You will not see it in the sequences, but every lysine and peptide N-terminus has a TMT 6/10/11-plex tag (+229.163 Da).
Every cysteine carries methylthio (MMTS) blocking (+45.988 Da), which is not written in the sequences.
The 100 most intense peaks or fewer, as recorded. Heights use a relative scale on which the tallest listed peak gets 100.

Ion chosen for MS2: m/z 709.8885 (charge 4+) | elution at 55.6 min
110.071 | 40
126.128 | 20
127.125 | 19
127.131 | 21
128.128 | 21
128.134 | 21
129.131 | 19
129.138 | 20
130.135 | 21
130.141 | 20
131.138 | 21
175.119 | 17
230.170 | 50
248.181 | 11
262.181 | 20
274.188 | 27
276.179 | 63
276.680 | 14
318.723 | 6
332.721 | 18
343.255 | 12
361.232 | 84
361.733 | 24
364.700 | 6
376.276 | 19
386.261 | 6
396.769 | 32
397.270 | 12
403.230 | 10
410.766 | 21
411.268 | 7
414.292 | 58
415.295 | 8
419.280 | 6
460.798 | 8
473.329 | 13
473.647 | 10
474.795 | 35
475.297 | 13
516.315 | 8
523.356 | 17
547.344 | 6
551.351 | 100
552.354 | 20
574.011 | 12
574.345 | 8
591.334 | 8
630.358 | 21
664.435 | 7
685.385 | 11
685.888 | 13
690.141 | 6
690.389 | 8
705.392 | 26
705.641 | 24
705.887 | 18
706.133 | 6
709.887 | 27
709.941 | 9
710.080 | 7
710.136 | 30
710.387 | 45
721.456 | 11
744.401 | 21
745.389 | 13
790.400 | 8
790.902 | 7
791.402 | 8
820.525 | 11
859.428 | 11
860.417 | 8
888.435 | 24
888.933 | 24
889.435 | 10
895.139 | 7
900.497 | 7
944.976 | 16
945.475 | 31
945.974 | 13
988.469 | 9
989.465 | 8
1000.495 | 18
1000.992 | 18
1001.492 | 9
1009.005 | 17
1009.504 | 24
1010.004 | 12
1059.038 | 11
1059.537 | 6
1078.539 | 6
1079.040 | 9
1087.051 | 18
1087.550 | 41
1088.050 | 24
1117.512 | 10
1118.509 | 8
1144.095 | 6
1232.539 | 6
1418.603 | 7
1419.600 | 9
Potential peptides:
1. LAHLGVQIKGEDEEDNNLEVR: confident
Monoisotopic mass: 2835.5132 Da
Mass error: +4.1 ppm
Matched intensity: 80%
Measured neutral mass: 2835.525 Da
Peak annotations: 175.119 (y1); 274.188 (y2); 403.230 (y3); 516.315 (y4); 630.358 (y5); 744.401 (y6); 859.428 (y7); 988.469 (y8); 1117.512 (y9); 1232.539 (y10); 1418.603 (y12); 888.435 (y13^2); 944.976 (y14^2); 1009.005 (y15^2); 1087.051 (y17^2); 343.255 (b1); 414.292 (b2); 551.351 (b3); 276.179 (b3^2); 664.435 (b4); 332.721 (b4^2); 721.456 (b5); 361.232 (b5^2); 820.525 (b6); 410.766 (b6^2); 474.795 (b7^2); 473.647 (b9^3); 574.011 (b12^3); 1000.495 (y15-NH3^2); 1078.539 (y17-NH3^2); 523.356 (a3); 709.887 (parent^4); 110.071 (imm(H)); 230.170 (intact tag); 126.128 (tag reporter); 127.125 (tag reporter); 127.131 (tag reporter); 128.128 (tag reporter); 128.134 (tag reporter); 129.131 (tag reporter); 129.138 (tag reporter); 130.135 (tag reporter); 130.141 (tag reporter); 131.138 (tag reporter); 276.680 (b3^2 M+1); 361.733 (b5^2 M+1); 411.268 (b6^2 M+1); 415.295 (b2 M+1); 475.297 (b7^2 M+1); 552.354 (b3 M+1); 574.345 (b12^3 M+1); 710.136 (parent^4 M+1); 710.387 (parent^4 M+2); 888.933 (y13^2 M+1); 889.435 (y13^2 M+2); 945.475 (y14^2 M+1); 945.974 (y14^2 M+2); 989.465 (y8 M+1); 1000.992 (y15-NH3^2 M+1); 1001.492 (y15-NH3^2 M+2); 1009.504 (y15^2 M+1); 1010.004 (y15^2 M+2); 1079.040 (y17-NH3^2 M+1); 1087.550 (y17^2 M+1); 1088.050 (y17^2 M+2); 1118.509 (y9 M+1); 1419.600 (y12 M+1)

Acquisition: Sample source (organism): Mus musculus. Sample conditions: strain: C57BL/6J; material: quadriceps muscle; extract: TiO2 phosphopeptide enrichment (acetyl-lysine flow-through); sex: male; mixed groups: young, aged, aged + Corylin, pooled reference. Proteolysis: trypsin. The experiment used Orbitrap Fusion Lumos as its mass spectrometer.